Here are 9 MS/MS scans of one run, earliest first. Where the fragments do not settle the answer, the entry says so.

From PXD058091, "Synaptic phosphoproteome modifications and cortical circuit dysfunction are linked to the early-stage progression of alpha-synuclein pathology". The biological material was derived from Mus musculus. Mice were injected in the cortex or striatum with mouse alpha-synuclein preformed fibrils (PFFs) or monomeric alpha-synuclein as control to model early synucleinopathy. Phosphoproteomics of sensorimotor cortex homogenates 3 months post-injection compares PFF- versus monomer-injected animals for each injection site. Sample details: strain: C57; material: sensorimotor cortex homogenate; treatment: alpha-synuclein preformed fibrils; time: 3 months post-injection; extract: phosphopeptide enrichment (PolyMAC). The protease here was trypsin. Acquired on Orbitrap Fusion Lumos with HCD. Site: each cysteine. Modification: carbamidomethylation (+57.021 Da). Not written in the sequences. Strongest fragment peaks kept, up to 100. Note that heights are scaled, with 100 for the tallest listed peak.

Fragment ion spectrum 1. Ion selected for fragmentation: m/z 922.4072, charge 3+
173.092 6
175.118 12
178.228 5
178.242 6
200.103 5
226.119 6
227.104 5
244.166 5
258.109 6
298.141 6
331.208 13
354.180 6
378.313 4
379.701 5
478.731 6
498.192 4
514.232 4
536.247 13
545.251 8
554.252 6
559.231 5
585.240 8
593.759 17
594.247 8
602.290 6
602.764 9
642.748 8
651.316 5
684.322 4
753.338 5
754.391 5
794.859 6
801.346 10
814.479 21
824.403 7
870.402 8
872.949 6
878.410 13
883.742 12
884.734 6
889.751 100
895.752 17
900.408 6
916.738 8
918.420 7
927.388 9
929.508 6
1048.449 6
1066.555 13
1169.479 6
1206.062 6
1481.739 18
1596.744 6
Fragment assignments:
175.118: y1+
331.208: y3+
814.479: y7+
929.508: y8+
1066.555: y9+
1481.739: y14+
1596.744: y15+
602.290: b6+
379.701: b7++
1169.479: b10+
585.240: b10++
642.748: b11++
514.232: b5-NH3+
478.731: b9-H3PO4++
536.247: b10-H3PO4++
593.759: b11-H3PO4++
801.346: b16-H3PO4++
927.388: b18-H3PO4++
889.751: parent-H3PO4+++
916.738: parent-NH3+++
258.109: internal DAA
Peptide call: RTGESARS(+79.97)EDDAASGEHDIQIEGVR, likely, 80%

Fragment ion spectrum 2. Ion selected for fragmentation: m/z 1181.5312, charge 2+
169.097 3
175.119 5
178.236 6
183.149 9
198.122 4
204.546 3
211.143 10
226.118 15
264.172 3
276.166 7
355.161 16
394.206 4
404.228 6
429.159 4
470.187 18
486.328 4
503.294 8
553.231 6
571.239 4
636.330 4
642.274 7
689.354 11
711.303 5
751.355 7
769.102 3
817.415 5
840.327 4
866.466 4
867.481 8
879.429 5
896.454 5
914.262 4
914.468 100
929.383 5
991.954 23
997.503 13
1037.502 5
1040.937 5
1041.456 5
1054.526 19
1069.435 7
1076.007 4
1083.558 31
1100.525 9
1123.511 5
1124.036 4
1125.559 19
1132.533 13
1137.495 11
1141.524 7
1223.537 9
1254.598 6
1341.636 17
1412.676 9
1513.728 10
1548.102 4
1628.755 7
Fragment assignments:
175.119: y1+
276.166: y2+
404.228: y3+
503.294: y4+
689.354: y6+
817.415: y7+
914.468: y8+
1223.537: y11+
1040.937: y19++
211.143: b2+
636.330: b6+
751.355: b7+
896.454: y8-H2O+
997.503: y9-H3PO4+
1054.526: y10-H3PO4+
1125.559: y11-H3PO4+
1254.598: y12-H3PO4+
1341.636: y13-H3PO4+
711.303: y13-H2O++
1412.676: y14-H3PO4+
1513.728: y15-H3PO4+
1628.755: y16-H3PO4+
991.954: y19-H3PO4++
1076.007: y21-H3PO4++
264.172: b3-H2O+
183.149: a2+
1132.533: parent-H3PO4++
169.097: internal PA
198.122: internal PQ-CO
226.118: internal PQ
355.161: internal PQE
394.206: internal PAPQ
470.187: internal PQED
642.274: internal PQEDTA
Peptide call: LPAPQEDTASEAGT(+79.97)PQGEVQTR, near certain, 99%

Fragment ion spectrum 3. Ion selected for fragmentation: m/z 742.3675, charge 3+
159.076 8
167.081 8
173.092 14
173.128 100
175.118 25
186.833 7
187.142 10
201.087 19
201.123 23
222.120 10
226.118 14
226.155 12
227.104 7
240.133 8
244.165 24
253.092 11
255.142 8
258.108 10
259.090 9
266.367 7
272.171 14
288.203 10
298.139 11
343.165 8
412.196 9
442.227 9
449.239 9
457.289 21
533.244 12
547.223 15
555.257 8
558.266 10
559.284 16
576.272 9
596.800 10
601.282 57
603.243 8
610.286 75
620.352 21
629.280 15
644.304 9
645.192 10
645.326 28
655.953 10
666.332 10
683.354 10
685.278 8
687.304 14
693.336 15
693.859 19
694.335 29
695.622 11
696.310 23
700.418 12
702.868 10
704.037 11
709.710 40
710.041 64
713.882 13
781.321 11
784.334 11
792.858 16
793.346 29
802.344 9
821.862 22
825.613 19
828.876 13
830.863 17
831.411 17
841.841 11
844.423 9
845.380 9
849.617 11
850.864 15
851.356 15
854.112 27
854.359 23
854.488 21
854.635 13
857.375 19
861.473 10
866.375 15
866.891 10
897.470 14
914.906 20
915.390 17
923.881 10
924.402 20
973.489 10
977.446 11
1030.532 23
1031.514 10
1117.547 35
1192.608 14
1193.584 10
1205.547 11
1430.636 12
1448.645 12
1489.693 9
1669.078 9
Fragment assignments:
175.118: y1+
272.171: y2+
457.289: y4+
700.418: y6+
973.489: y9+
1030.532: y10+
1117.547: y11+
559.284: y11++
781.321: b7+
255.142: y2-NH3+
713.882: y14-H2O++
412.196: b4-H3PO4+
683.354: b7-H3PO4+
897.470: b9-H3PO4+
977.446: b9-H2O+
449.239: b9-H3PO4++
709.710: parent-H3PO4+++
710.041: parent-H3PO4+++ isotope
Peptide call: REGS(+79.97)TLGLTISGGTDKDGKPR, likely, 75%; alternatively REGST(+79.97)LGLTISGGTDKDGKPR, long shot, 20%
Localization is not certain.

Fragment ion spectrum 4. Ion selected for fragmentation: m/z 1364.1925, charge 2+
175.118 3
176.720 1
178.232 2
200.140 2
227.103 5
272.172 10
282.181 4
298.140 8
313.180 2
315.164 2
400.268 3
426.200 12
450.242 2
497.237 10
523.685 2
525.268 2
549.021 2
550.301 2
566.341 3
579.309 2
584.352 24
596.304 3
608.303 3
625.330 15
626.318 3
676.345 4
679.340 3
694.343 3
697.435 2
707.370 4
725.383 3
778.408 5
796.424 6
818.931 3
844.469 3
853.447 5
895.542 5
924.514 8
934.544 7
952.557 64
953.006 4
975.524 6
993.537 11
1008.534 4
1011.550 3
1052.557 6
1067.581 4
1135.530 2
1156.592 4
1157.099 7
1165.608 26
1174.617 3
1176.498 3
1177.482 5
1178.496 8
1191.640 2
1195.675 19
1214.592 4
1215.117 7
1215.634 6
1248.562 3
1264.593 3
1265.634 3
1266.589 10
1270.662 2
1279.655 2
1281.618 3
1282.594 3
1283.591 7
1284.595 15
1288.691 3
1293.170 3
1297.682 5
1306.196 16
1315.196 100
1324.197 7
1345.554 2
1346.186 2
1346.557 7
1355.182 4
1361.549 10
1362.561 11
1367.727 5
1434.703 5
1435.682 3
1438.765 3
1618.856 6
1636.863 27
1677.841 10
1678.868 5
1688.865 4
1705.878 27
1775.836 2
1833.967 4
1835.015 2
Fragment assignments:
175.118: y1+
272.172: y2+
400.268: y3+
584.352: y5+
697.435: y6+
895.542: y8+
952.557: y9+
1067.581: y10+
1195.675: y11+
1367.727: y13+
1438.765: y14+
1636.863: y16+
818.931: y16++
1214.592: y23++
725.383: b7+
796.424: b8+
924.514: b9+
1775.836: b17+
566.341: y5-H2O+
934.544: y9-H2O+
1618.856: y16-H2O+
1705.878: y17-H3PO4+
853.447: y17-H3PO4++
1833.967: y18-H3PO4+
953.006: y19-H3PO4++
1052.557: y21-H3PO4++
1165.608: y23-H3PO4++
282.181: b3-H2O+
579.309: b6-H2O+
707.370: b7-H2O+
778.408: b8-H2O+
993.537: b10-H3PO4+
1191.640: b12-H3PO4+
1434.703: b15-H3PO4+
1677.841: b17-H3PO4+
1315.196: parent-H3PO4++
1355.182: parent-H2O++
200.140: internal AK
227.103: internal PE
298.140: internal PEA
426.200: internal PEAQ
497.237: internal PEAQA
625.330: internal PEAQAK
Peptide call: VTVPEAQAKS(+79.97)PTAGDKDGPTLPSKPR, near certain, 98%

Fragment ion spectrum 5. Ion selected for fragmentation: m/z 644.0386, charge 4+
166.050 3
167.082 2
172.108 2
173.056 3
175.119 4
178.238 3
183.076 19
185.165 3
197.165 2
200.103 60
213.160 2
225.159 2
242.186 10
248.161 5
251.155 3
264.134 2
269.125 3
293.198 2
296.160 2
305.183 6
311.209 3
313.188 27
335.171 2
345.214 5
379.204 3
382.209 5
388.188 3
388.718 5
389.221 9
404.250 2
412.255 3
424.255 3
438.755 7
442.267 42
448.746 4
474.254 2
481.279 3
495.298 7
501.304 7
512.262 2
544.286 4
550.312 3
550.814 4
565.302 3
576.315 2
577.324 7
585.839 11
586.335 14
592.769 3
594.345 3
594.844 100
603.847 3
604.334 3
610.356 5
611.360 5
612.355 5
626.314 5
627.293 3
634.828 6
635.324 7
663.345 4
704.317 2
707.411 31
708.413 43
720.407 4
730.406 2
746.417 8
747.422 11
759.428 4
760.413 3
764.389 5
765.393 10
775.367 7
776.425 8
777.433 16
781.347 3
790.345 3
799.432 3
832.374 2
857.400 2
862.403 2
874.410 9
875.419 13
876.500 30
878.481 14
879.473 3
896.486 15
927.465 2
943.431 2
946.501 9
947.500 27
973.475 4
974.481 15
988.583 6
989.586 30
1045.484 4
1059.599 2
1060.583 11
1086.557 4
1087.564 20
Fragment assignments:
305.183: y3+
404.250: y4+
501.304: y5+
251.155: y5++
799.432: y8+
896.486: y9+
448.746: y9++
832.374: y16++
173.056: b2+
878.481: y9-H2O+
790.345: b15-H3PO4++
Peptide call: DGSTRLS(+79.97)LDDDGNHNPPSNPVTGK, toss-up, 60%; alternatively DGS(+79.97)TRLSLDDDGNHNPPSNPVTGK, long shot, 20%; alternatively DGST(+79.97)RLSLDDDGNHNPPSNPVTGK, long shot, 10%
Localization is not certain.

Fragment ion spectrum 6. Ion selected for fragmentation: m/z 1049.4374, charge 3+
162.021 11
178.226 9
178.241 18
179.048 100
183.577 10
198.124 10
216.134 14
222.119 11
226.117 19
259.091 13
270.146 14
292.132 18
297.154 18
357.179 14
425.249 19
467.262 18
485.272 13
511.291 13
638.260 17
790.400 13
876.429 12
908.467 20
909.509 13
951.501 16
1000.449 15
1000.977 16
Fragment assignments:
179.048: y1+
292.132: y2+
216.134: b2+
485.272: b5+
909.509: b9+
790.400: b17++
638.260: y6-H3PO4+
198.124: b2-H2O+
467.262: b5-H2O+
226.117: internal PQ
259.091: internal EE
270.146: internal PAT
297.154: internal PQA
357.179: internal SPAT
425.249: internal PQAK
Peptide call: KSPATPQAKPDGAAGMAAEEEEDEYS(+79.97)GGLC, toss-up, 55%

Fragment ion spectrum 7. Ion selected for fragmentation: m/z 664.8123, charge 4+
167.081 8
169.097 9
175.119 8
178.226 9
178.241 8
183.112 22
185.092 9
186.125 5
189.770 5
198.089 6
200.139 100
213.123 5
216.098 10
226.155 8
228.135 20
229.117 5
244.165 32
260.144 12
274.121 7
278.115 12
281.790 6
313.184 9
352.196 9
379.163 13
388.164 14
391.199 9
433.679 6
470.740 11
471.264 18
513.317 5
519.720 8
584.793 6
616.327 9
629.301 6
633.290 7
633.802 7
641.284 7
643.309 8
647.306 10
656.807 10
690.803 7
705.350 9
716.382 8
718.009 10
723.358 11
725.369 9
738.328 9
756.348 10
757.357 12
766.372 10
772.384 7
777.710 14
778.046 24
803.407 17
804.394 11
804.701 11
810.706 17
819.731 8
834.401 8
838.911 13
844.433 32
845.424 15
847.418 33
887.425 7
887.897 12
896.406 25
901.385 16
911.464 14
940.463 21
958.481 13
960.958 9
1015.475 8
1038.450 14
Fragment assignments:
244.165: y2+
738.328: y6+
901.385: y7+
1038.450: y8+
519.720: y8++
633.290: y10++
690.803: y11++
896.406: y15++
718.009: y18+++
228.135: b2+
391.199: b3+
226.155: y2-H2O+
313.184: y3-H3PO4+
803.407: y7-H3PO4+
940.463: y8-H3PO4+
470.740: y8-H3PO4++
887.897: y15-NH3++
911.464: y16-H3PO4++
847.418: b7-H2O+
200.139: a2+
167.081: internal PS-H2O
185.092: internal PS
198.089: internal NT-H2O
216.098: internal NT
229.117: internal LD
260.144: internal MK
278.115: internal YN
379.163: internal YNT
Peptide call: NLYNTMKPSNLDNLHYNVNS(+79.97)PK, near certain, 99%

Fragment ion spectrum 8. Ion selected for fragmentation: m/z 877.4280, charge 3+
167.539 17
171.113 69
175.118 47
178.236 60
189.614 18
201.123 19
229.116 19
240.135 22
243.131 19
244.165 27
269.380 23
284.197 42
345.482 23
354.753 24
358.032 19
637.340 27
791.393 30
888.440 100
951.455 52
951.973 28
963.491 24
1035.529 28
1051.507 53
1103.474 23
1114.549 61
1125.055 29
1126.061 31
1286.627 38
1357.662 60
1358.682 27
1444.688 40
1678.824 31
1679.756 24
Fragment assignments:
175.118: y1+
1114.549: y9+
1286.627: y11+
1357.662: y12+
1444.688: y13+
791.393: y14++
1678.824: y15+
888.440: y16++
171.113: b2+
284.197: b3+
951.455: y18-H3PO4++
1051.507: y20-H3PO4++
1125.055: y21-H3PO4++
201.123: internal TV
Peptide call: AVLFTVGS(+79.97)PPHSATAPTCTHMVLR, near certain, 99%

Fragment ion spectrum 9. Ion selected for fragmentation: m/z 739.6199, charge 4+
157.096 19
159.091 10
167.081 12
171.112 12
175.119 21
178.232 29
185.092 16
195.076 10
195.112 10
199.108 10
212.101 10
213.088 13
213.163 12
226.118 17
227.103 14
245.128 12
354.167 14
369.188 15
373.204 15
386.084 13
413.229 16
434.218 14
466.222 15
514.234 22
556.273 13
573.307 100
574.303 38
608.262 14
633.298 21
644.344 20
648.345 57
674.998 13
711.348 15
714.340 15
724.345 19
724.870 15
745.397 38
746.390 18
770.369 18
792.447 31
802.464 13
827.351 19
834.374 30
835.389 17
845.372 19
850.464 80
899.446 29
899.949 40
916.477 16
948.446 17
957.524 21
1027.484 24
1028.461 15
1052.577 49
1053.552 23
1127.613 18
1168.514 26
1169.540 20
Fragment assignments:
573.307: y5+
644.344: y6+
745.397: y7+
373.204: y7++
1052.577: y10+
899.446: y16++
556.273: b5+
845.372: b8+
850.464: y16-H3PO4++
957.524: y18-H3PO4++
354.167: b3-NH3+
827.351: b8-H2O+
1027.484: b10-H2O+
1028.461: b10-NH3+
369.188: internal PDR
899.949: y16++ isotope
Peptide call: QELANSSDVTLPDRPLS(+79.97)PPLTAPPTMK, very likely, 90%